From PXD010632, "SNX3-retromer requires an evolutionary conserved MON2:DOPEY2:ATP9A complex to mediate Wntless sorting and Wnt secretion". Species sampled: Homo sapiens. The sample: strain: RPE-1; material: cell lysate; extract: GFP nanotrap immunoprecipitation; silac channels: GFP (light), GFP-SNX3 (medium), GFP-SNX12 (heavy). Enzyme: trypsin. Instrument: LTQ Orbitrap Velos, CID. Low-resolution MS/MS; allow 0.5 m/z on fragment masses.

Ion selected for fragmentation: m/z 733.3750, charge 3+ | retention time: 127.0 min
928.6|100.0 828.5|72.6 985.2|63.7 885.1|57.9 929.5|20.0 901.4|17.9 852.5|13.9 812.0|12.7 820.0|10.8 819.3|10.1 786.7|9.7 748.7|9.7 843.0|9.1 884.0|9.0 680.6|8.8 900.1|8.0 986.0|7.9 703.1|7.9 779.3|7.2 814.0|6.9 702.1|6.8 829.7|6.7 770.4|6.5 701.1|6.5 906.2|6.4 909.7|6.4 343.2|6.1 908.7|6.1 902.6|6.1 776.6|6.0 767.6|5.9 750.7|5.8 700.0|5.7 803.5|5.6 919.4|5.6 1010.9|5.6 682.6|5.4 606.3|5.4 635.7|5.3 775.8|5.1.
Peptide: NDLSIC(cam)GTLHSVDQYLNIK(+8)
Reliability: 0.99
Molecular formula: C88[13C]6H152N24[15N]2O32S
Precursor error: +4.7 ppm
Bond coverage: 8 of 18
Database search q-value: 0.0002
Source protein: U6 snRNA-associated Sm-like protein LSm2 (LSM2, Q9Y333)
Species: Homo sapiens
Observed mass: 2197.103 Da
Residues whose order the peaks leave open: N1-D2, G7-V12, Q14-Y15, L16-K19
Marked peaks: y6 (786.7), y7 (901.4), y13^2 (748.7), y14^2 (828.5), y15^2 (885.1), y16^2 (928.6), y17^2 (985.2), b3 (343.2), b15^2 (852.5), y14-18^2 (819.3), y7 M+1 (902.6)